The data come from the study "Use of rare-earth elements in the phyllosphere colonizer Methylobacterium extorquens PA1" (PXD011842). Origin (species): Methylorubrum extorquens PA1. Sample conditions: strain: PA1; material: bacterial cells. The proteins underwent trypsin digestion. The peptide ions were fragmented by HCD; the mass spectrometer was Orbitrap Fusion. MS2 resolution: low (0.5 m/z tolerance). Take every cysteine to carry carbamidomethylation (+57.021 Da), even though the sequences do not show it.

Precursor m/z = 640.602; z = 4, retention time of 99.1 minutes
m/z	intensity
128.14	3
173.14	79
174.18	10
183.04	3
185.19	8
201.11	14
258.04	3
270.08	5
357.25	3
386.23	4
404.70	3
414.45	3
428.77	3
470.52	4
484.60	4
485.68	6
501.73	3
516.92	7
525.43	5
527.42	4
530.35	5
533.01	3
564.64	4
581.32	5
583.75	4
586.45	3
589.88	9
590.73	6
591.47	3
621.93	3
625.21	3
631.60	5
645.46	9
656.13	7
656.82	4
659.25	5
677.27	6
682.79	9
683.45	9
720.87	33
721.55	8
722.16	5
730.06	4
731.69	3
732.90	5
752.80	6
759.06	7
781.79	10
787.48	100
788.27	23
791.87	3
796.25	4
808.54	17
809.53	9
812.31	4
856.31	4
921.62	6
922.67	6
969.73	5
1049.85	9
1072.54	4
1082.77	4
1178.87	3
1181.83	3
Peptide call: SLSLNANRIEALVEQLYDINKR
P(correct): 0.99
Could also be: none
PTMs: none | Elemental formula: C111H187N33O36 | Theoretical neutral mass: 2558.3816 Da | Backbone bonds with an ion: 12 of 21 | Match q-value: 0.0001 | Source protein: RNA polymerase sigma factor RpoD (rpoD, A0A2N9AYB8) | Organism: Methylorubrum extorquens | Precursor neutral mass: 2558.379 Da
Annotation:
a2 173.14
b2 201.11
b8 2+ 428.77
y4 530.35
b6 586.45
y9 2+ 589.88
y5 645.46
y17 3+ or b13-H2O 2+ 682.79
b7-NH3 683.45
y18 3+ 720.87
y12 2+ 731.69
y20 3+ 787.48
y6 808.54
y6 M+1 809.53
y7 921.62
b9 969.73
y8 1049.85